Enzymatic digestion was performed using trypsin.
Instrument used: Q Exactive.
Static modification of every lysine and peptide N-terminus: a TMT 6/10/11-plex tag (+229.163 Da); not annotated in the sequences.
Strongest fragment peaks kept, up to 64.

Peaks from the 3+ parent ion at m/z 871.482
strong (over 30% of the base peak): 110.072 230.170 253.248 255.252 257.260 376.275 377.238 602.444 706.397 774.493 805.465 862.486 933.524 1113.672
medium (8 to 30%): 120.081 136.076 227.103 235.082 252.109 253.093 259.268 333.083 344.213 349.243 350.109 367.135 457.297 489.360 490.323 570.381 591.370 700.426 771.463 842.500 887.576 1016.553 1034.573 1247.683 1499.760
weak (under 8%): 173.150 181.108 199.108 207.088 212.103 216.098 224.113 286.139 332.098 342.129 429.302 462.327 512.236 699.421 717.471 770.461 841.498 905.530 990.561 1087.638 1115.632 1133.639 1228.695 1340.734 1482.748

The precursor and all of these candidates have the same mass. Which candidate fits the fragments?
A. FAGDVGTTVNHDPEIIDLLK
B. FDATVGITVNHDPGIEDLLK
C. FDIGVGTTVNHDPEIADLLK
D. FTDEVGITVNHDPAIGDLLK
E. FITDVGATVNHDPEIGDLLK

E: FITDVGATVNHDPEIGDLLK. Matched b and y ion counts: 5 for A, 12 for B, 5 for C, 7 for D and 19 for E.

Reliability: very strong
Labelled peaks: [(706.397, "b(4)"), (230.170, "cleaved tag"), (862.486, "b(6)"), (376.275, "y(1)"), (1113.672, "y(8)"), (110.072, "H immonium"), (933.524, "b(7)"), (602.444, "y(3)"), (805.465, "b(5)"), (774.493, "y(5)"), (377.238, "b(1)"), (1034.573, "b(8)"), (253.093, "HD internal"), (1016.553, "b(8)-H2O"), (489.360, "y(2)"), (490.323, "b(2)"), (1499.760, "b(12)"), (1247.683, "b(10)"), (887.576, "y(6)"), (367.135, "NHD internal"), (252.109, "NH internal"), (227.103, "PE internal"), (120.081, "F immonium"), (591.370, "b(3)"), (349.243, "a(1)"), (512.236, "PEIGD internal"), (905.530, "a(7)"), (1115.632, "b(9)-H2O"), (199.108, "PE-CO internal"), (1482.748, "b(12)-NH3"), (717.471, "y(4)"), (342.129, "DPE internal"), (462.327, "a(2)"), (1133.639, "b(9)"), (1228.695, "y(9)"), (224.113, "NH-CO internal"), (286.139, "IGD internal")]